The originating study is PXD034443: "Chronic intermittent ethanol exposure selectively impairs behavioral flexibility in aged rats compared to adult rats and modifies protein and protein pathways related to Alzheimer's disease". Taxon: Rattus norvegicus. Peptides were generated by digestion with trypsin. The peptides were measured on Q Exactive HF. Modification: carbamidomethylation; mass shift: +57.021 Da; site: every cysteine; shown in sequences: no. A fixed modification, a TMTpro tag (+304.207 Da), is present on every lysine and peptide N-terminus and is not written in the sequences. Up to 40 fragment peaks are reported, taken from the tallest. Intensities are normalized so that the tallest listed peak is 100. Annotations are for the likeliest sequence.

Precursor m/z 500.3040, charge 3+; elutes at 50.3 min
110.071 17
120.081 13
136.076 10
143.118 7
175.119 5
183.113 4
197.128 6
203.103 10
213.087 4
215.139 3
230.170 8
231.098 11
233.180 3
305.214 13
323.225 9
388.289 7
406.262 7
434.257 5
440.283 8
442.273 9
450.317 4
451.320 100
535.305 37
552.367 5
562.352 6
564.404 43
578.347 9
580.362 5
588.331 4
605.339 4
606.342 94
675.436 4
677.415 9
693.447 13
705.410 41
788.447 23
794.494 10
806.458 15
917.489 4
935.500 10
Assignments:
y1 +K 451.32
y2 +I 564.40
y3 +E 693.45
y4 +T 794.49
b1 +T 406.26
b2 +E 535.31
b3 +A 606.34
b4 +V 705.41
b5 +T 806.46
b6 +E 935.50
y3-H2O 675.44
b3-H2O 588.33
b5-H2O 788.45
b6-H2O 917.49
a3 578.35
a4 677.42
int(TE-CO) 203.10
int(TE-H2O) 213.09
int(TE) 231.10
tag ion 305.21
Peptide: TEAVTEIK (0.99)
Calculated mass: 1497.8900 Da | Mass error: +0.1 ppm | Matched intensity: 77% | Backbone bonds with an ion: 7 of 7 | Neutral mass: 1497.890 Da | Stretches of unproven order: none